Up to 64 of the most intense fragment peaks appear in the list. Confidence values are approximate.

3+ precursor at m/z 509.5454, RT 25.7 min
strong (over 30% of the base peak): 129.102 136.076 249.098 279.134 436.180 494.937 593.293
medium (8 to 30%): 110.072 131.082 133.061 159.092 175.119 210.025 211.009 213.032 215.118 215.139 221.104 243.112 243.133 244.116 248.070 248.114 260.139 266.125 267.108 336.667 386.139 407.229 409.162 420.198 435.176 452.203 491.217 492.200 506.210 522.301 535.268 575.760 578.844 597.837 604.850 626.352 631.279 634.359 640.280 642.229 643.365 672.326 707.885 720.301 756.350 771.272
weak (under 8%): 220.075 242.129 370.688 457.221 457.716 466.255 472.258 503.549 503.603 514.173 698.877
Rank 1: SC[Carbamidomethyl]EHQEYGEKPY - firm, 99%
Formula: C65H91N17O24S
Precursor mass error: +0.0 ppm
Matched intensity: 28%
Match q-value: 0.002
Protein's organism: Homo sapiens
Observed mass: 1525.614 Da
Cleavage: one end was not made by the enzyme
Residues the ladder does not order: G8-E9, P11-Y12
Fragment ions:
  279.134 y2
  136.076 imm(Y)
  593.293 y5
  110.072 imm(H)
  771.272 b6
  756.350 y6
  248.070 b2
  631.279 y10-H2O++
  407.229 y3
  720.301 y11++
  640.280 y10++
  386.139 b6++
  575.760 y9++
  642.229 b5
  503.549 p-H2O+++
  220.075 a2
  514.173 b4

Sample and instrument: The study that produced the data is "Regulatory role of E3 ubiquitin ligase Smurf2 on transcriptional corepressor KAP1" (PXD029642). The sample was taken from Homo sapiens. The sample: strain: HEK293T; material: cells; genotype: FLAG-KAP1 overexpression. Protease: trypsin. Mass spectrometer Q Exactive, fragmentation HCD.